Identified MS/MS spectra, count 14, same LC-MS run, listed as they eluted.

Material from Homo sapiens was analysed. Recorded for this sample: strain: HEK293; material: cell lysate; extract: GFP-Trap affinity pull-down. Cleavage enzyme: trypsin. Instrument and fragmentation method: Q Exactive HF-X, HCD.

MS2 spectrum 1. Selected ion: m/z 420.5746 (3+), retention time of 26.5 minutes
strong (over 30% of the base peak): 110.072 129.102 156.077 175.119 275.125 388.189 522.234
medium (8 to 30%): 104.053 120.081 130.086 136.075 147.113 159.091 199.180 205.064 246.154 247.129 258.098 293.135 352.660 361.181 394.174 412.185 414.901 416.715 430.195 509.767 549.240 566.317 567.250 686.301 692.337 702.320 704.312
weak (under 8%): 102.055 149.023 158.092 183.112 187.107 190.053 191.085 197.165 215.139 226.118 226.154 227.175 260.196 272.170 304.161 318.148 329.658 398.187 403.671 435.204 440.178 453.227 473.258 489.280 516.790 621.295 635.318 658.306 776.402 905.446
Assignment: KIIETWKDAR
Assignment confidence: 99%
Assigned peaks: 102.055 (immonium E); 158.092 (y1-NH3); 159.091 (immonium W); 175.119 (y1); 246.154 (y2); 361.181 (y3); 414.901 (p-NH3^3); 453.227 (y7^2); 489.280 (y4); 509.767 (y8^2); 566.317 (y9^2); 776.402 (y6); 905.446 (y7)

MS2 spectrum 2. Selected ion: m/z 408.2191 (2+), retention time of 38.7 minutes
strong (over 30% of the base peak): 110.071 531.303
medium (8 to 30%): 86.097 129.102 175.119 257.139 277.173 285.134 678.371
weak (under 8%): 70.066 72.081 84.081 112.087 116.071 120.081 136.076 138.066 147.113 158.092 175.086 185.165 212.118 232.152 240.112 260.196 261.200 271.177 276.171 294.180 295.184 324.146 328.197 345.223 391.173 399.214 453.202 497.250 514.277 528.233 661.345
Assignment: RPNCGIR
Assignment confidence: 90%
Assigned peaks: 70.066 (immonium P); 86.097 (immonium L/I); 112.087 (immonium R-NH3); 158.092 (y1-NH3); 175.119 (y1); 271.177 (y2-NH3); 328.197 (y3-NH3); 345.223 (y3); 399.214 (p-H2O^2); 453.202 (b4-H2O); 528.233 (b5)

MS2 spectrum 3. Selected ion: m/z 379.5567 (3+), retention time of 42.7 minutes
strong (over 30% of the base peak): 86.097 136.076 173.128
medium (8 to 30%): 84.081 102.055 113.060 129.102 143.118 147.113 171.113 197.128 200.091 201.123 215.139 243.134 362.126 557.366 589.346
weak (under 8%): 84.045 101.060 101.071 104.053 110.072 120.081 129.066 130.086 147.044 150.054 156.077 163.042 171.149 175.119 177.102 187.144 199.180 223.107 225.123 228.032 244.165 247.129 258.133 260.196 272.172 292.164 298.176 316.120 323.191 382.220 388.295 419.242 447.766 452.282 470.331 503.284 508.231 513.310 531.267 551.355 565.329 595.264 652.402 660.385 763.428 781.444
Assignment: IELETYKLK
Assignment confidence: 99%
Assigned peaks: 84.045 (immonium E-H2O); 84.081 (immonium K-NH3); 86.097 (immonium L/I); 102.055 (immonium E); 129.102 (y1-H2O); 130.086 (y1-NH3); 136.076 (immonium Y); 147.113 (y1); 215.139 (a2); 225.123 (b2-H2O); 243.134 (b2); 260.196 (y2); 292.164 (internal YK); 382.220 (y6-H2O^2); 388.295 (y3); 447.766 (y7^2); 503.284 (y8-H2O^2); 551.355 (y4); 652.402 (y5); 763.428 (y6-H2O); 781.444 (y6)

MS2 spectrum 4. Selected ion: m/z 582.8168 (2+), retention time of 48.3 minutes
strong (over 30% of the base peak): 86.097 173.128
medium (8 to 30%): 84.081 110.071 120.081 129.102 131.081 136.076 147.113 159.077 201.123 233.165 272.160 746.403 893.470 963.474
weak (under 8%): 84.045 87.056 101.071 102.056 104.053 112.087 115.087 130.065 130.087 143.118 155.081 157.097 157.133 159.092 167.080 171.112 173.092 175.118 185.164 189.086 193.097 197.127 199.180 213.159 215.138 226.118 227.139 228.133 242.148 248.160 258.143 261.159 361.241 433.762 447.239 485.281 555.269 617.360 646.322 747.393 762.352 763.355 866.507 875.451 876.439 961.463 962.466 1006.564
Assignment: SALFEQQLTK
Assignment confidence: 99%
Assigned peaks: 84.045 (immonium E-H2O); 84.081 (immonium K-NH3); 86.097 (immonium L/I); 101.071 (immonium Q); 102.056 (immonium E); 120.081 (immonium F); 129.102 (y1-H2O); 130.087 (y1-NH3); 131.081 (a2); 147.113 (y1); 159.077 (b2); 197.127 (internal LT-H2O); 215.138 (internal LT); 233.165 (internal LF-CO); 242.148 (internal QL); 248.160 (y2); 261.159 (internal LF); 272.160 (b3); 361.241 (y3); 447.239 (y7^2); 617.360 (y5); 746.403 (y6); 876.439 (y7-NH3); 893.470 (y7); 1006.564 (y8)

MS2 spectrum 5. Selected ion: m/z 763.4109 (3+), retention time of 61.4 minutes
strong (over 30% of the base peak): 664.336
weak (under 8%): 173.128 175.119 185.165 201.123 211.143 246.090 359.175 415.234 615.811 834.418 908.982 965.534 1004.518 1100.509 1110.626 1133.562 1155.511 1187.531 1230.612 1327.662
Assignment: MNILGSQSPLHPSTLSTVIHR
Assignment confidence: 90%
Assigned peaks: 175.119 (y1); 246.090 (b2); 359.175 (b3); 908.982 (y17^2); 965.534 (y18^2); 1110.626 (y10)
Probable co-eluting peptide: SIPPEGLAQSELMR (2+, m/z 764.39): 201.123 (b2); 834.418 (y7); 1004.518 (y9); 1133.562 (y10); 1230.612 (y11); 1327.662 (y12)

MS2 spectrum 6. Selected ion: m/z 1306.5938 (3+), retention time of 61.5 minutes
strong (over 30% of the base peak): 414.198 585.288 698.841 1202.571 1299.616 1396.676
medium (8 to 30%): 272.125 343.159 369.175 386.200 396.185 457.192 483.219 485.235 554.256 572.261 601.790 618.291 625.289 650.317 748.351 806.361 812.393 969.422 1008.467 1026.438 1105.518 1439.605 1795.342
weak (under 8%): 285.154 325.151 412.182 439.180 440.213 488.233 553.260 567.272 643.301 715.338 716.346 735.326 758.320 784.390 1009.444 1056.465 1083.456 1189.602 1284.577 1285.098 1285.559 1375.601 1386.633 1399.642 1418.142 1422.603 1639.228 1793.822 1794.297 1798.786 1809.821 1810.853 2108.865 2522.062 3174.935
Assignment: AAEAAASAYYNPGNPHNVYM(+15.99)PTSQPPPPPYYPPEDK
Assignment confidence: 99%
Assigned peaks: 272.125 (b3); 325.151 (b4-H2O); 343.159 (b4); 386.200 (a5); 396.185 (b5-H2O); 414.198 (b5); 439.180 (internal PPED); 485.235 (b6); 488.233 (y4); 553.260 (y9^2); 554.256 (b7-H2O); 567.272 (y5-H2O); 572.261 (b7); 585.288 (y5); 601.790 (y10^2); 618.291 (internal PPPYY); 625.289 (b8-H2O); 643.301 (b8); 650.317 (y11^2); 698.841 (y12^2); 715.338 (internal PPPPYY); 748.351 (y6); 806.361 (b9); 969.422 (b10); 1008.467 (y8); 1083.456 (b11); 1105.518 (y9); 1202.571 (y10); 1299.616 (y11); 1396.676 (y12); 1418.142 (y25^2); 1798.786 (b18); 2522.062 (b24)

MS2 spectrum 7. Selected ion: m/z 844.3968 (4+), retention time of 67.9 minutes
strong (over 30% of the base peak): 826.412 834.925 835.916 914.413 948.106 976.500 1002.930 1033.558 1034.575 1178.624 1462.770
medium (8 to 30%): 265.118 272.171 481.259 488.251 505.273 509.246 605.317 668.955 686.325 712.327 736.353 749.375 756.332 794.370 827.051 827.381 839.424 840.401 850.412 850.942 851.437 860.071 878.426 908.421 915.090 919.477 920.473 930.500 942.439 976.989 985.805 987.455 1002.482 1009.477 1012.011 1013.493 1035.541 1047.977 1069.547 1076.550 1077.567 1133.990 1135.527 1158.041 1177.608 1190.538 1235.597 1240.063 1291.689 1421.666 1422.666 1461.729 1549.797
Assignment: FGTNITYVVIGDGRDEEHAANQHNMPFWR
Assignment confidence: 90%
Assigned peaks: 605.317 (y4); 686.325 (y11^2); 736.353 (y5); 756.332 (y19^3); 827.051 (y21^3); 827.381 (y21^3 13C); 850.412 (y6); 860.071 (y22^3); 878.426 (b8-H2O); 914.413 (y23^3); 948.106 (y24^3); 985.805 (y25^3); 987.455 (y7); 1002.482 (b18^2); 1047.977 (y17^2); 1133.990 (y19^2); 1190.538 (y20^2); 1240.063 (y21^2); 1421.666 (y24^2)

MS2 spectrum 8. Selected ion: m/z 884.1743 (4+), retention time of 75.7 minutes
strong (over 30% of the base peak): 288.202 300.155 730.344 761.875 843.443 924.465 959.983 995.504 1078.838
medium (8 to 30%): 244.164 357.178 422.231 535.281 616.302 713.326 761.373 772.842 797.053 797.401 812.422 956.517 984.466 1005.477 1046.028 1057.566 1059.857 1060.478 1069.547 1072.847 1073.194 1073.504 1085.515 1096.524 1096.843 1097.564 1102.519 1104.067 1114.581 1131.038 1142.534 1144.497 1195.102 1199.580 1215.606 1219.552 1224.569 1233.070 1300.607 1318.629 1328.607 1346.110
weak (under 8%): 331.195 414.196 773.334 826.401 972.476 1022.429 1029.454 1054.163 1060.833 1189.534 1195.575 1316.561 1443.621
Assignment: (+42.01)-SVAGGEIRGDTGGEDTAAPGRFSFSPEPTLEDIR
Assignment confidence: 99%
Assigned peaks: 288.202 (y2); 300.155 (b3); 357.178 (b4); 414.196 (b5); 422.231 (y7^2); 535.281 (y9^2); 713.326 (b15-H2O^2); 772.842 (b16^2); 812.422 (b8); 843.443 (y7); 924.465 (y16^2); 959.983 (y17^2); 984.466 (b10); 995.504 (y18^2); 1046.028 (y19^2); 1059.857 (y30^3); 1069.547 (y9); 1078.838 (y31^3); 1085.515 (b11); 1102.519 (y32^3); 1142.534 (b12); 1189.534 (b24^2); 1199.580 (b13); 1224.569 (b25-NH3^2); 1233.070 (b25^2); 1300.607 (a14); 1328.607 (b14); 1346.110 (b27^2); 1443.621 (b15)

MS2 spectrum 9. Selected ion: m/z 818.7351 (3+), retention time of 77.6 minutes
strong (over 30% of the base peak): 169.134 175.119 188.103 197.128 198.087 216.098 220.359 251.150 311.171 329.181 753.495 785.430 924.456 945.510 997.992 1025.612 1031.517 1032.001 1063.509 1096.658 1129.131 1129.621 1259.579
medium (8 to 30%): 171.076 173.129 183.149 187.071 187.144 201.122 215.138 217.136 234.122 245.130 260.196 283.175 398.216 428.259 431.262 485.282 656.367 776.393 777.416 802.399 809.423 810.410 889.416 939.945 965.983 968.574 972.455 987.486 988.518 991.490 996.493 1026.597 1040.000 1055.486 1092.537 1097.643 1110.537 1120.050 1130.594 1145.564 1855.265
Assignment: NTIMFDDIGRNFLM(+15.99)NPQNGLK
Assignment confidence: 90%
Assigned peaks: 188.103 (a2); 198.087 (b2-H2O); 216.098 (b2); 260.196 (y2); 311.171 (b3-H2O); 329.181 (b3); 431.262 (y4); 656.367 (y6); 809.423 (y14^2); 924.456 (y16^2); 997.992 (y17^2); 1031.517 (y18-CH4SO^2); 1063.509 (y18^2); 1120.050 (y19^2); 1259.579 (b11-H2O)

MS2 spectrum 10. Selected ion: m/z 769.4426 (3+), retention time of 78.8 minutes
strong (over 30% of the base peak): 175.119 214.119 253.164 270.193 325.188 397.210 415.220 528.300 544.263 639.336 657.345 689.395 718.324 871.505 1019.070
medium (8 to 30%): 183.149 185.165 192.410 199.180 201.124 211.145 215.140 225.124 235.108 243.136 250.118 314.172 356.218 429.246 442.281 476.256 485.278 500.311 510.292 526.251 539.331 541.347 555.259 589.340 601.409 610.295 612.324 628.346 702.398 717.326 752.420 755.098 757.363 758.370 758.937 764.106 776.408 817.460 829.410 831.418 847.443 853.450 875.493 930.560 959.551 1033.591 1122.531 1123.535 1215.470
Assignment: LRPSPERDALIQLSEIVLTR
Assignment confidence: 90%
Assigned peaks: 175.119 (y1); 253.164 (b2-NH3); 270.193 (b2); 476.256 (b8^2); 601.409 (y5); 853.450 (b15^2); 930.560 (y8); 959.551 (b17^2); 1019.070 (y18^2)

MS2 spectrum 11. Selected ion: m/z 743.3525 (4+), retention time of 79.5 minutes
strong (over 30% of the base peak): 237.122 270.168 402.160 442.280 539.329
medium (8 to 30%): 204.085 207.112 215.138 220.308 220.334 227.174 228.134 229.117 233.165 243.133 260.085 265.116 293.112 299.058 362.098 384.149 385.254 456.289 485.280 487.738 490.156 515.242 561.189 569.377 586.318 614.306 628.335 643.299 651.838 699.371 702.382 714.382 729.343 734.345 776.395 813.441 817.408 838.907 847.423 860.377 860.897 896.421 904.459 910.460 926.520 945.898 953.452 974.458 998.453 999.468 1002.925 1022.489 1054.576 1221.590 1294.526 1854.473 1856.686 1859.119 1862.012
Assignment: SGDAAIVDM(+15.99)VPGKPM(+15.99)CVESFSDYPPLGR
Assignment confidence: 90%
Assigned peaks: 260.085 (b3); 270.168 (y5^2); 384.149 (b5-H2O); 402.160 (b5); 442.280 (y4); 515.242 (b6); 539.329 (y5); 586.318 (a7); 614.306 (b7); 702.382 (y6); 729.343 (b8); 817.408 (y7); 904.459 (y8); 998.453 (y18^2)

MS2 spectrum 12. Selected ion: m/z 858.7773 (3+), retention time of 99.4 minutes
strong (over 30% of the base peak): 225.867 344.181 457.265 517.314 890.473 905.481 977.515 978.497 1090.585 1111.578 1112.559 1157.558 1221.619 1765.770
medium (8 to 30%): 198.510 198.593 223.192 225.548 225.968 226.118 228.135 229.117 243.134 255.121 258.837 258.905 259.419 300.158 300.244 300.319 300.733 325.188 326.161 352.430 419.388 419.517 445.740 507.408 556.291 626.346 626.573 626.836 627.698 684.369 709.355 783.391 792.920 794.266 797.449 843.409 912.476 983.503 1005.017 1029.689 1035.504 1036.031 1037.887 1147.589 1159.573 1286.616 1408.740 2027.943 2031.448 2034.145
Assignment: RELADVLDAQIEMLSPFEAVATR
Assignment confidence: 90%
Assigned peaks: 300.158 (internal LAD); 445.740 (y8^2); 517.314 (y5); 556.291 (b10^2); 684.369 (b6); 797.449 (b7); 890.473 (y8); 912.476 (b8); 977.515 (y9); 983.503 (b9); 1090.585 (y10); 1111.578 (b10); 1221.619 (y11)

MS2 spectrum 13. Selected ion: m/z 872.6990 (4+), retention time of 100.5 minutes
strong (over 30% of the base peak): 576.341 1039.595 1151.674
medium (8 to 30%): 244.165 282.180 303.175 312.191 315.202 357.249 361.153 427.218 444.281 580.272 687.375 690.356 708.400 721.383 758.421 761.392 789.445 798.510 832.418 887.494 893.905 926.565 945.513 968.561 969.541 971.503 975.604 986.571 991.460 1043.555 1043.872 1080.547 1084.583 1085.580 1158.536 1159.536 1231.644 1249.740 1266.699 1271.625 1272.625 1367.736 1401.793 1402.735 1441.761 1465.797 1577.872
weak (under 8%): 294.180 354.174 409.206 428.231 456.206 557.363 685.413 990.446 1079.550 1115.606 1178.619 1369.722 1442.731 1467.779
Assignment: TMQPLAVLAFHSAAVQCVAFTADGLLAAGSKDQR
Assignment confidence: 90%
Assigned peaks: 303.175 (y2); 361.153 (b3); 690.356 (y6); 761.392 (y7); 832.418 (y8); 945.513 (y9); 1043.555 (b20^2); 1115.606 (y11); 1367.736 (b13); 1402.735 (y14)

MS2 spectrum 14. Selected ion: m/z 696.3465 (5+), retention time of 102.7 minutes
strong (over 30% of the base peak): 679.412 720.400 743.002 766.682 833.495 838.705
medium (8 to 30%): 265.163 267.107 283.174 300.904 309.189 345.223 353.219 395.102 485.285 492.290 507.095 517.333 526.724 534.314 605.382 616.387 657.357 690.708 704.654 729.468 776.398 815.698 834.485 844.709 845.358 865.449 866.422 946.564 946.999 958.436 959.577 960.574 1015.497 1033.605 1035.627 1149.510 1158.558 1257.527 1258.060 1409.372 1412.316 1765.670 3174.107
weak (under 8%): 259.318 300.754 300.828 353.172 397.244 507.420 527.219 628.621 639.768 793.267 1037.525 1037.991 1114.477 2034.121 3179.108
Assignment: HEADSSPRGDPESPRPPALDDAFSILDLFLGR
Assignment confidence: 90%
Assigned peaks: 267.107 (b2); 345.223 (y3); 492.290 (y4); 526.724 (b10^2); 605.382 (y5); 628.621 (b18^3); 639.768 (b12^2); 704.654 (b20^3); 720.400 (y6); 743.002 (b21^3); 766.682 (b22^3); 815.698 (b23^3); 833.495 (y7); 844.709 (b24^3); 946.564 (y8); 958.436 (b27^3); 1033.605 (y9); 1149.510 (b11); 1258.060 (b24-NH3^2)